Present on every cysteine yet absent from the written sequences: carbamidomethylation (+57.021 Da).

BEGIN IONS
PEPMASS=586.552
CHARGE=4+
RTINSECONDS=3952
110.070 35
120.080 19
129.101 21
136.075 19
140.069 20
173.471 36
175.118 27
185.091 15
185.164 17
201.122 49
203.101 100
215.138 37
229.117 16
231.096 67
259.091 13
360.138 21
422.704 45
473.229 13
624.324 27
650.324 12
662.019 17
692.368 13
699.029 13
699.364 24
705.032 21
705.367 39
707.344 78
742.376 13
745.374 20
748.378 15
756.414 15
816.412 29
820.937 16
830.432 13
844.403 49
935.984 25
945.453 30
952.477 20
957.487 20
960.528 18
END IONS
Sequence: TEEITEEKDVLVLHGVNFDR
Probability: 0.99
Other candidates: none
PTMs: none | Matched intensity: 64% | Bond coverage: 11 of 19 | Source protein: Protein disulfide-isomerase (H4Q32_005533, A0ABQ8N100) | Measured neutral mass: 2342.179 Da | Order not shown by the fragments: T1-E2, T5-E6, D9-V12, V16-D19
Peak identities: y1 at 175.118; y5 at 650.324; y6 at 707.344; y7 at 844.403; y7++ at 422.704; y8 at 957.487; y12++ at 692.368; y13++ at 756.414; y14++ at 820.937; y16++ at 935.984; y16+++ at 624.324; y17+++ at 662.019; y18+++ at 705.032; b2 at 231.096; b3 at 360.138; a2 at 203.101; int IT at 215.138; int EE at 259.091; imm(H) at 110.070; imm(F) at 120.080; y18+++ isotope at 705.367

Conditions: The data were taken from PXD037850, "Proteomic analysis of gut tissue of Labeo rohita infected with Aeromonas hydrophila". Derived from Labeo rohita. Sample details: material: intestine tissue; treatment: vehicle (PBS injection); time: 48 hours post infection. Digestion of the proteins employed trypsin. Instrument = Orbitrap Fusion; fragmentation = HCD.